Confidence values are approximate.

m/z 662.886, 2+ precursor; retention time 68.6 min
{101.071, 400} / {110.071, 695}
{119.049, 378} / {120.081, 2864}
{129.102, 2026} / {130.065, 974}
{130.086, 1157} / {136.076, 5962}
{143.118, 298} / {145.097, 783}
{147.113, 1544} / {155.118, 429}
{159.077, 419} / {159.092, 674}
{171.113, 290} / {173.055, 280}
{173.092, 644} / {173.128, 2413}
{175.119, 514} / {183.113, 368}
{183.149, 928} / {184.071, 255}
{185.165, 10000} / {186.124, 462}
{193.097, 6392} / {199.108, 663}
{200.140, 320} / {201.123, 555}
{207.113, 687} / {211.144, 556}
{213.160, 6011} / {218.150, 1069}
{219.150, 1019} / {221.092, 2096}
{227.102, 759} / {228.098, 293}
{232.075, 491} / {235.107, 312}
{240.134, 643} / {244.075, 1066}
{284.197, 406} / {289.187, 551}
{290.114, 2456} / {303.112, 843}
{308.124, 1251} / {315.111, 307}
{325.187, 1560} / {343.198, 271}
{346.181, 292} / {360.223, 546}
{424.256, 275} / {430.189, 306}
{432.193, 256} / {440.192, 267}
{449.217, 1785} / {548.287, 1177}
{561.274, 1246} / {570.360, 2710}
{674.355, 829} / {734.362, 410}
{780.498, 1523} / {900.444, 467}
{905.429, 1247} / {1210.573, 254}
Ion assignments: y_1-H2O (129.10); y_1-NH3 (130.09); y_1 (147.11); a_2 (185.17); b_2 (213.16); b_3 (284.20); internal-PIN (325.19); y_3-NH3 (343.20); y_3 (360.22); internal-PINV (424.26); y_5 (570.36); y_7 (780.50)
Possible peptides:
- LVASCAPLPINVK | confident, 99%
Intensity explained: 36%
Organism: Priestia megaterium
Order not shown by the fragments: L1-V2, S4-A6, P7-L8, P9-I10, N11-V12

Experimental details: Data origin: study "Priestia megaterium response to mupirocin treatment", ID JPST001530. The biological source of the sample is Priestia megaterium NBRC 15308 = ATCC 14581. Sample conditions: strain: NBRC 15308 (ATCC 14581). The protein sample was treated with trypsin for digestion. The instrument was Q Exactive.